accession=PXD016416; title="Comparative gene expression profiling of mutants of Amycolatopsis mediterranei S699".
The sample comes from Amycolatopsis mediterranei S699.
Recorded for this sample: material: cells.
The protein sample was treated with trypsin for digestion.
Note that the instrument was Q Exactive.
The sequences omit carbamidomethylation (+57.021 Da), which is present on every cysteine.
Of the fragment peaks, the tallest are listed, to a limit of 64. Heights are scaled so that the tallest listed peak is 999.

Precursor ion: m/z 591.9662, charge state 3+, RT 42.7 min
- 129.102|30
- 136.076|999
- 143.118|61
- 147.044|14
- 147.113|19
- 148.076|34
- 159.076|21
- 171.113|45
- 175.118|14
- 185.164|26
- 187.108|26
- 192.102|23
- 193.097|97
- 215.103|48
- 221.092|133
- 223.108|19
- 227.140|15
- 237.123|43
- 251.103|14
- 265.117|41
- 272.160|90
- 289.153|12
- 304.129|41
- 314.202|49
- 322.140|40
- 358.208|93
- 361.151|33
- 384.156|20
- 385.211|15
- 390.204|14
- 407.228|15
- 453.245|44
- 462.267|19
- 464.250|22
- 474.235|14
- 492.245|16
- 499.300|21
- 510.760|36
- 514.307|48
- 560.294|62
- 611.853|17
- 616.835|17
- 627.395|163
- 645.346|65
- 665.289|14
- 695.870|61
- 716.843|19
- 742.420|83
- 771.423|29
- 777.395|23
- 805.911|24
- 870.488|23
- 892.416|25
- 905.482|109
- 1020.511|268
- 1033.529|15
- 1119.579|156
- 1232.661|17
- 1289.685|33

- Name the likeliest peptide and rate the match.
  1. YGYTGLVDYDLRPGGK [confident]

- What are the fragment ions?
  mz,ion
147.11,y1
358.21,y4
514.31,y5
627.40,y6
314.20,y6++
742.42,y7
905.48,y8
453.25,y8++
1020.51,y9
510.76,y9++
1119.58,y10
560.29,y10++
1232.66,y11
616.84,y11++
1289.69,y12
645.35,y12++
695.87,y13++
464.25,y13+++
777.40,y14++
805.91,y15++
221.09,b2
384.16,b3
129.10,y1-H2O
187.11,y2-NH3
193.10,a2
143.12,internal-GL-CO
159.08,internal-TG
171.11,internal-GL
215.10,internal-VD
237.12,internal-YT-CO
265.12,internal-YT
272.16,internal-TGL
304.13,internal-GYT-H2O
322.14,internal-GYT
385.21,internal-GLVD
136.08,Y immonium